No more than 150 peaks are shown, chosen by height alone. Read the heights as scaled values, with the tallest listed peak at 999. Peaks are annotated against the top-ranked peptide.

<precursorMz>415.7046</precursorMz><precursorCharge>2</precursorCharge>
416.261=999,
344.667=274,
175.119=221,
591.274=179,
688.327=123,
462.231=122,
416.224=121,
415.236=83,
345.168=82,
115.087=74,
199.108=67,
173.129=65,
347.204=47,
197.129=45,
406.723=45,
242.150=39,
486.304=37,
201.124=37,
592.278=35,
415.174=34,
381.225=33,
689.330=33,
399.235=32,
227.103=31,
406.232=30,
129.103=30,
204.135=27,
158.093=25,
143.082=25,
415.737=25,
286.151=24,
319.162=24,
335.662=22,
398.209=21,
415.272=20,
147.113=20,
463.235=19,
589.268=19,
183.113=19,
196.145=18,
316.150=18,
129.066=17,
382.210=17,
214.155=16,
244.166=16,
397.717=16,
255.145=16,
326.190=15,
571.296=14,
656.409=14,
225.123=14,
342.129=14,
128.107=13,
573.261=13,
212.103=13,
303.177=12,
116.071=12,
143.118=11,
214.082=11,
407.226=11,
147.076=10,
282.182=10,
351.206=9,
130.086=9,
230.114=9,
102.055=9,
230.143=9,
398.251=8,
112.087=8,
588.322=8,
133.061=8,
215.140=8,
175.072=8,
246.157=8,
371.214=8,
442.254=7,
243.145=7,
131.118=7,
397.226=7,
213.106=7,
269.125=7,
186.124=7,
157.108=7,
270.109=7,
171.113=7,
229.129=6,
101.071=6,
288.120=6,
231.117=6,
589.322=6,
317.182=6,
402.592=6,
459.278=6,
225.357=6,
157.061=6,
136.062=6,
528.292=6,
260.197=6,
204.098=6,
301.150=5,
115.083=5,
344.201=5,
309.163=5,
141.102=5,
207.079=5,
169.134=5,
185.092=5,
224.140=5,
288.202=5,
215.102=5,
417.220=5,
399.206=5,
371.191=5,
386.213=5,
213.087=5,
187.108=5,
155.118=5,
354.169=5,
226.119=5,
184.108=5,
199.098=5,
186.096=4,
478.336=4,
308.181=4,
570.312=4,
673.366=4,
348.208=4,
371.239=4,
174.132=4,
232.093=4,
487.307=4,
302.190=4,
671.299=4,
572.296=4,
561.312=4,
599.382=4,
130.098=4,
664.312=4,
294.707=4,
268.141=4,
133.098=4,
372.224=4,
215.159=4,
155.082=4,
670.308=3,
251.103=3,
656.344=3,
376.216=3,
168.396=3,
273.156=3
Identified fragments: [(175.12, "y(1)"), (246.16, "y(2)"), (347.20, "y(3)"), (462.23, "y(4)"), (591.27, "y(5)"), (688.33, "y(6)"), (344.67, "y(6) 2+"), (143.08, "b(2)"), (157.11, "y(1)-H2O"), (158.09, "y(1)-NH3"), (229.13, "y(2)-NH3"), (573.26, "y(5)-H2O"), (671.30, "y(6)-NH3"), (335.66, "y(6)-H2O 2+"), (115.09, "a(2)"), (199.11, "internal-PE-CO"), (227.10, "internal-PE"), (270.11, "internal-DTA-H2O"), (288.12, "internal-DTA"), (342.13, "internal-PED"), (102.06, "immonium E"), (112.09, "immonium R-NH3"), (345.17, "y(6) 2+ M+1"), (348.21, "y(3) M+1"), (463.24, "y(4) M+1"), (592.28, "y(5) M+1"), (689.33, "y(6) M+1")]
Possible peptides: {"AAPEDTAR": "99%"}
Formula: C33H55N11O14
Theoretical neutral mass: 829.3930 Da
Precursor error: +2.0 ppm
Bonds covered: 6 of 7
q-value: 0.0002
Observed mass: 829.395 Da
Residues the ladder does not order: none

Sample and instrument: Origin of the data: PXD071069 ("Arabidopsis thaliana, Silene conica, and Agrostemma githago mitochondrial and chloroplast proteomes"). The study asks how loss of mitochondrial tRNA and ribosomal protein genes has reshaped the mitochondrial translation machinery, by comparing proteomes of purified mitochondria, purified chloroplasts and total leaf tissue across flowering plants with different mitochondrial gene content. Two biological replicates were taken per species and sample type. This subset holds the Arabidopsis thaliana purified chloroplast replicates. Conditions of this sample: organism: Arabidopsis thaliana; strain: Col-0; material: purified chloroplasts from rosette leaves; time: about 9 weeks after sowing; medium: potting mix, short day (10 h light); extract: PreOmics iST lysis, S-trap tryptic digest. Proteins were proteolysed with trypsin. Fragment spectra were generated by HCD and measured on Q Exactive HF.